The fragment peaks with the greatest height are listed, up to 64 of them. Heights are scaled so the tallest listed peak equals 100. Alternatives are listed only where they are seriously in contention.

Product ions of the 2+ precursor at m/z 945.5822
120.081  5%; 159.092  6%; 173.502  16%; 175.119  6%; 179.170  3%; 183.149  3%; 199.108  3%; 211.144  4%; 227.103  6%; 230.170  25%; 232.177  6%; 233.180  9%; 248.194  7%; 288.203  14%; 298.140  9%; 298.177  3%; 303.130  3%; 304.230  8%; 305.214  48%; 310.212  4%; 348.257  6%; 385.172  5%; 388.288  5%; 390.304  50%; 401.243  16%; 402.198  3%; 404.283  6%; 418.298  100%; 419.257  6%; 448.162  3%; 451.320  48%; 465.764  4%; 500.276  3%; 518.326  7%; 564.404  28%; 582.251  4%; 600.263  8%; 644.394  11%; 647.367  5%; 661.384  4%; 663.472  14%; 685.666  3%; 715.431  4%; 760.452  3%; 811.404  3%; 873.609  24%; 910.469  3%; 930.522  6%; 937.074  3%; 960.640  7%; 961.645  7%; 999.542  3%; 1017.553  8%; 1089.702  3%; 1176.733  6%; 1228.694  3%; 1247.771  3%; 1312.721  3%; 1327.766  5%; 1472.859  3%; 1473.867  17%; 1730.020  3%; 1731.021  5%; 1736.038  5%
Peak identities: y1 +K[TMTpro] at 451.320, y2 +L at 564.404, y3 +V at 663.472, y5 +PL at 873.609, y6 +S at 960.640, y11 at 1472.859, b1 +[TMTpro]-L at 418.298, b3 +PE at 644.394, b4 +A at 715.431, b6 +SQ at 930.522, b7 +S at 1017.553, b7-H2O at 999.542, a1 at 390.304, prec-NH3²⁺ at 937.074, internal PL-CO at 183.149, internal PE-CO at 199.108, internal PL at 211.144, internal PE at 227.103, internal PEA at 298.140, internal SPL at 298.177, internal SQS at 303.130, internal PLV at 310.212, internal PEAS at 385.172, internal PEASQS at 600.263, whole tag at 305.214, y6 13C at 961.645
Interpretation: [TMTpro]-LPEASQSPLVLK[TMTpro] (confidence 0.99)
Precursor error: +0.8 ppm | Bonds covered: 8 of 11 | Protein: Metastasis-associated protein MTA1 (Mta1, Q62599) | Location: 516-527 | Species: Rattus norvegicus | Measured neutral mass: 1889.150 Da

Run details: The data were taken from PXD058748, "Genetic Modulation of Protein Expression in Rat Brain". Organism(s): Rattus norvegicus. Sample conditions: material: whole brain. Peptides were generated by digestion with trypsin. Setup: Orbitrap Fusion, HCD.